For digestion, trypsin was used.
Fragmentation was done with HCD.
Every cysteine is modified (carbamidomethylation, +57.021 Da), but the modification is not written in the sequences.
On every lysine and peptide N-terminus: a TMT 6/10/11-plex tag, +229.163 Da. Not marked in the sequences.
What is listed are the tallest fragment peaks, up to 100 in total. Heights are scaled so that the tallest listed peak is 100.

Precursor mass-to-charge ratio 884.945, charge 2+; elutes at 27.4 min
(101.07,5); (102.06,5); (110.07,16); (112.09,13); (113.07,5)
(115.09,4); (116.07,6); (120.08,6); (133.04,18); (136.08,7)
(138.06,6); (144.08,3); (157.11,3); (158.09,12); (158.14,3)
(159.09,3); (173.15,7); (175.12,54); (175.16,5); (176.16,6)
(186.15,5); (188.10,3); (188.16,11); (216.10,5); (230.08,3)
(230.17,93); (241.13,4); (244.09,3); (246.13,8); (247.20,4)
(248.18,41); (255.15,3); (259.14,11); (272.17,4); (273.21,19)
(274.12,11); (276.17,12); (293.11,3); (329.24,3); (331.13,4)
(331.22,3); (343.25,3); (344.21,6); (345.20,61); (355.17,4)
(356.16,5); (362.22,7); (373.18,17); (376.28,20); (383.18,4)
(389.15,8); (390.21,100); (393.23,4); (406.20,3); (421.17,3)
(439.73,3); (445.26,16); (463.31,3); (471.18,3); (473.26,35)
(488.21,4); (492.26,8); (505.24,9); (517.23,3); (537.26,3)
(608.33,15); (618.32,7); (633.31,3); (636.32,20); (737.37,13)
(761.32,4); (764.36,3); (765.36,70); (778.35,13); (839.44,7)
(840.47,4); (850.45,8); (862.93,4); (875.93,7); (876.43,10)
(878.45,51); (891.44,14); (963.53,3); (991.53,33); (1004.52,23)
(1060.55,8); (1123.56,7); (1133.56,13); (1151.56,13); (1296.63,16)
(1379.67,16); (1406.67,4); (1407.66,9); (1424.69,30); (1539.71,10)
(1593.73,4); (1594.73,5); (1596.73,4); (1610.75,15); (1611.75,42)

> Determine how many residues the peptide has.
A total of 12 residues.

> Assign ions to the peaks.
imm. Q 101.07 | imm. E 102.06 | imm. R-NH3 112.09 | imm. C(cam) 133.04 | imm. Y 136.08 | y1-H2O 157.11 | y1-NH3 158.09 | y1 175.12 | NT-CO internal 188.10 | NT internal 216.10 | DN internal 230.08 | cleaved tag 230.17 | LC-CO internal 246.13 | y2-NH3 259.14 | LC internal 274.12 | y2 276.17 | YE internal 293.11 | DNT internal 331.13 | b1 345.20 | y3-NH3 373.18 | CLD internal 389.15 | y3 390.21 | YEL internal 406.20 | QYE internal 421.17 | a2 445.26 | b2 473.26 | y4-NH3 488.21 | y4 505.24 | a3 608.33 | y5 618.32 | b3 636.32 | a4 737.37 | y6-NH3 761.32 | b4 765.36 | y6 778.35 | a5 850.45 | precursor-H2O 2+ 875.93 | precursor-NH3 2+ 876.43 | b5 878.45 | y7 891.44 | a6 963.53 | b6 991.53 | y8 1004.52 | a7 1123.56 | y9 1133.56 | b7 1151.56 | y10 1296.63 | b9 1379.67 | y11-H2O 1406.67 | y11-NH3 1407.66 | y11 1424.69

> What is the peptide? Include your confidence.
DQYELLCLDNTR
Match confidence: secure, 99%

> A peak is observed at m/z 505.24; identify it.
The ion y4 accounts for m/z 505.24: the last 4 residues (DNTR), charge 1+.